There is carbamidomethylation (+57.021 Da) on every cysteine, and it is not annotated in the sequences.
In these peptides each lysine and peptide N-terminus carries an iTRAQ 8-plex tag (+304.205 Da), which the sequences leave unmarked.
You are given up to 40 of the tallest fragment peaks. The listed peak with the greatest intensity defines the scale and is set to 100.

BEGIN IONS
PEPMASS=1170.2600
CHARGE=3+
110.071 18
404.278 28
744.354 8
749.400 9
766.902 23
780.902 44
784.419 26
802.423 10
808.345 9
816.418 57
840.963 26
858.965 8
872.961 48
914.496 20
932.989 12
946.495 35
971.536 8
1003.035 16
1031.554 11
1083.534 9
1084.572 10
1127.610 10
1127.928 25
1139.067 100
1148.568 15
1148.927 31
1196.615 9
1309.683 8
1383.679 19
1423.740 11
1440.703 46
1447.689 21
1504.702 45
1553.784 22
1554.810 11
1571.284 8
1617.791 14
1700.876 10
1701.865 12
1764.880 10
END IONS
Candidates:
1) VSSETGM(ox)ALLGGHALFLGPSDVQLGVNESM(ox)R, 90%
Monoisotopic mass: 3507.7645 Da
Mass error: -1.8 ppm
Backbone bonds with an ion: 12 of 30
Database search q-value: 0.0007
Source protein: ornithine carbamoyltransferase (PHATRDRAFT_30514, B7GBF1)
Position in protein: 98-128
Fragment assignments: 110.071 Imm-H | 404.278 b1 | 744.354 y14-NH3^2 | 780.902 b13^2 | 816.418 b14^2 | 872.961 b15^2 | 946.495 b16^2 | 1003.035 b17^2 | 1031.554 b18^2 | 1083.534 b8 | 1084.572 y10-CH4SO | 1148.568 y10 | 1148.927 prec-CH4SO^3 | 1196.615 b9 | 1309.683 b10 | 1383.679 y13-CH4SO | 1423.740 b12 | 1440.703 y14-CH4SO | 1447.689 y13 | 1504.702 y14 | 1553.784 y15-CH4SO | 1617.791 y15 | 1764.880 y16

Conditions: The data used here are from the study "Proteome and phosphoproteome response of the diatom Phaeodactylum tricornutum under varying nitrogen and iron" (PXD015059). Organism: Phaeodactylum tricornutum. The protein sample was treated with trypsin for digestion. What were the spectra measured on? LTQ Orbitrap Velos.